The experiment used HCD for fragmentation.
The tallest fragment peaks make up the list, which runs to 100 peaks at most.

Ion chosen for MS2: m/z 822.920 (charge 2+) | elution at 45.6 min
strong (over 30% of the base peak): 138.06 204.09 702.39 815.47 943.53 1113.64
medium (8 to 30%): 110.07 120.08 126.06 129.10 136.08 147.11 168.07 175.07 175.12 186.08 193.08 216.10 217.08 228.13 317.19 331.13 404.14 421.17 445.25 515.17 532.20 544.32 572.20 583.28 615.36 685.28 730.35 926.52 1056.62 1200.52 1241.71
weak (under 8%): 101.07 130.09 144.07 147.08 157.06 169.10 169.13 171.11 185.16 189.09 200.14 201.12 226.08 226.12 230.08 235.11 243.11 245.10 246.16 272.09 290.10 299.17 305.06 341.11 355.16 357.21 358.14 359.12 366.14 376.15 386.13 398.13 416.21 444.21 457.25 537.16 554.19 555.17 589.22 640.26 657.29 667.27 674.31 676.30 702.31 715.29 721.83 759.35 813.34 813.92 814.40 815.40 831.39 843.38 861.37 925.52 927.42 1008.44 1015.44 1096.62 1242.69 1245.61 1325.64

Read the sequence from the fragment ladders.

In neutral form, the 2+ precursor at m/z 822.920 has a mass of 1643.825 Da.

Series: y; read from: C-terminus; start: water plus a proton (19.018):
y1 175.12: +156.10 = R
y2 246.16: +71.04 = A
y3 317.19: +71.03 = A
y4 445.25: +128.06 = Q
y5 544.32: +99.07 = V
y6 615.36: +71.04 = A
y7 702.39: +87.03 = S
y8 815.47: +113.08 = L/I
y9 943.53: +128.06 = Q
y10 1056.62: +113.09 = L/I
y11 1113.64: +57.02 = G
y12 1241.71: +128.07 = Q
Subtract the last y ion from the whole peptide (MH+): 403.12 = residues not identified by this step

Reading from the N-terminal end, the b series starts at a proton (1.007):
b2 175.07: +174.06 = a gap consistent with S + S
b3 290.10: +115.03 = D
b4 404.14: +114.04 = N
b5 532.20: +128.06 = Q
b6 589.22: +57.02 = G
b7 702.31: +113.09 = L/I

Sequence with mass gaps: [gap 174.06]DNQGLQLSAVQAAR. L stands for leucine or isoleucine, which have the same mass.

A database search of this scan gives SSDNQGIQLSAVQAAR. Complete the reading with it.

174.06 Da is SS, whose residues add up to 174.064.
Peptide mass: 1643.823 Da (calculated).

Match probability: 99%
Assignments:
m/z 101.07: immonium Q
m/z 147.08: a2
m/z 157.06: b2-H2O
m/z 171.11: GI internal
m/z 175.07: b2
m/z 175.12: y1
m/z 200.14: VQ-CO internal
m/z 201.12: LS internal
m/z 228.13: VQ internal
m/z 230.08: DN internal
m/z 243.11: NQ internal
m/z 246.16: y2
m/z 272.09: b3-H2O
m/z 290.10: b3
m/z 299.17: QGI internal
m/z 317.19: y3
m/z 358.14: DNQ internal
m/z 376.15: a4
m/z 386.13: b4-H2O
m/z 404.14: b4
m/z 445.25: y4
m/z 515.17: b5-NH3
m/z 532.20: b5
m/z 544.32: y5
m/z 572.20: b6-NH3
m/z 589.22: b6
m/z 615.36: y6
m/z 674.31: a7
m/z 685.28: b7-NH3
m/z 702.31: b7
m/z 702.39: y7
m/z 813.34: b8-NH3
m/z 813.92: precursor-H2O(2+)
m/z 814.40: precursor-NH3(2+)
m/z 815.47: y8
m/z 925.52: y9-H2O
m/z 926.52: y9-NH3
m/z 943.53: y9
m/z 1056.62: y10
m/z 1096.62: y11-NH3
m/z 1113.64: y11
m/z 1241.71: y12